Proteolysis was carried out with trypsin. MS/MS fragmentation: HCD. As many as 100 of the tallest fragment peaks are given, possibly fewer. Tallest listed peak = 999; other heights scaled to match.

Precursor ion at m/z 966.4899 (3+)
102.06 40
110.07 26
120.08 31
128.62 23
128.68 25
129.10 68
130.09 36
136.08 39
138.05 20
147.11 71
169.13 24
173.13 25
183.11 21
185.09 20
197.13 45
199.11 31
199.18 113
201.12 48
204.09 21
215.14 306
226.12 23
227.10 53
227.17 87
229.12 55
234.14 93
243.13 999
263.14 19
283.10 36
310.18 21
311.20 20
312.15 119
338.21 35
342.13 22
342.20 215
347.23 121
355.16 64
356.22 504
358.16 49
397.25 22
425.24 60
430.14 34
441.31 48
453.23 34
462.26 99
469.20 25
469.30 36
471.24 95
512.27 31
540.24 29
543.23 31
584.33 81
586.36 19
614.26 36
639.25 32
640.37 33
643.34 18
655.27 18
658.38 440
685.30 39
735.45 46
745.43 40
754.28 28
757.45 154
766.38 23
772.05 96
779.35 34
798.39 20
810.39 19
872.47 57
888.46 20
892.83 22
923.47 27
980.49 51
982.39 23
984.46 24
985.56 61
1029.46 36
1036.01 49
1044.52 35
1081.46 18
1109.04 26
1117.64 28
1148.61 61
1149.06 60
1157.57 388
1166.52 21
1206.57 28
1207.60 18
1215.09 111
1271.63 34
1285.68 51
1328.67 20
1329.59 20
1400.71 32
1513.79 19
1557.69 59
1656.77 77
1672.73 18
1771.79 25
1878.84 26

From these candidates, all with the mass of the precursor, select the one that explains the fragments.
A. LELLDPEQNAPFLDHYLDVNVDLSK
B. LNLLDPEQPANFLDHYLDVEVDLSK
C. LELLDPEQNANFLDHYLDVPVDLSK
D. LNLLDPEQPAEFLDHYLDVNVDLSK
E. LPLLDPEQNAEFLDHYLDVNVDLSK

Result: C, LELLDPEQNANFLDHYLDVPVDLSK. Matched b and y ion counts: 15 for A, 5 for B, 24 for C, 5 for D and 4 for E.

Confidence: near certain
Identified fragments: b2 at 243.13; b3 at 356.22; y6 at 658.38; y20²⁺ at 1157.57; a2 at 215.14; internal LLD at 342.20; y7 at 757.45; y3 at 347.23; internal DVP at 312.15; internal LL-CO at 199.18; y21²⁺ at 1215.09; y4 at 462.26; internal ELLD at 471.24; y2 at 234.14; internal LL at 227.17; b5 at 584.33; y1 at 147.11; y1-H2O at 129.10; internal PEQ at 355.16; y9 at 985.56; y10 at 1148.61; internal LDVP at 425.24; y20-NH3²⁺ at 1149.06; y8 at 872.47; internal LD at 229.12; internal PE at 227.10; y17²⁺ at 980.49; y11 at 1285.68; y18-NH3²⁺ at 1036.01; a4 at 441.31; internal LS at 201.12; internal VP at 197.13; imm. E at 102.06; imm. Y at 136.08; b4 at 469.30; y1-NH3 at 130.09; b3-H2O at 338.21; y18²⁺ at 1044.52; y22²⁺ at 1271.63; y6-H2O at 640.37; y12 at 1400.71; internal PE-CO at 199.11; internal PVDLS at 512.27; imm. F at 120.08; internal PEQNA at 540.24; y21-NH3²⁺ at 1206.57; y16²⁺ at 923.47; imm. H at 110.07; y19²⁺ at 1109.04; internal LS-CO at 173.13; internal PEQN at 469.20; internal VP-CO at 169.13; internal DPE at 342.13; internal LS-H2O at 183.11; y13 at 1513.79; y11²⁺ at 643.34